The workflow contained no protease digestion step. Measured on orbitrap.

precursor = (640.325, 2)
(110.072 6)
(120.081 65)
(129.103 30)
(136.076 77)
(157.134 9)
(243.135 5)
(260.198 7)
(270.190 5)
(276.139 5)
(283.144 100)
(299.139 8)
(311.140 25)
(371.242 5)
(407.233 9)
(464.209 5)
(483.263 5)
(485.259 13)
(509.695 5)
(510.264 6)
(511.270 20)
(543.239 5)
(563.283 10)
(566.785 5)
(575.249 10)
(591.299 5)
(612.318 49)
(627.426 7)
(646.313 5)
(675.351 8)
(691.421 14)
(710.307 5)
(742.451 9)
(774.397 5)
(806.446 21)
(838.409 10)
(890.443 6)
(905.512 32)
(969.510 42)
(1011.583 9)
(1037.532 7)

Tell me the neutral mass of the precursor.
It is 1278.635 Da, since (m/z − 1.00728) × 2 gives that value.

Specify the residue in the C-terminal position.
Leucine or isoleucine, i.e. L/I.

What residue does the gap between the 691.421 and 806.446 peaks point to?
The step is 115.025; aspartate (D) has residue mass 115.027 and matches it.

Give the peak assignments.
260.198: y2 +KL
407.233: y3 +M[Oxidation]
691.421: y6 +GKV
806.446: y7 +D
969.510: y8 +Y
485.259: y8^2
566.785: y9^2 +Y
311.140: b2 +FY
742.451: y7-CH4SO
905.512: y8-CH4SO
283.144: a2
276.139: M[Oxidation]K internal
120.081: imm F
136.076: imm Y

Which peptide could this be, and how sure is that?
FYYDGKVM[Oxidation]KL
ID confidence: 99%

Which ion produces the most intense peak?
You are looking at a2 at m/z 283.144, which corresponds to the first 2 residues (FY), charge 1+, minus CO.

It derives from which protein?
DNA topoisomerase 1 (TOP1, P11387), residues 240 to 249.

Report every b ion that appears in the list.
b2.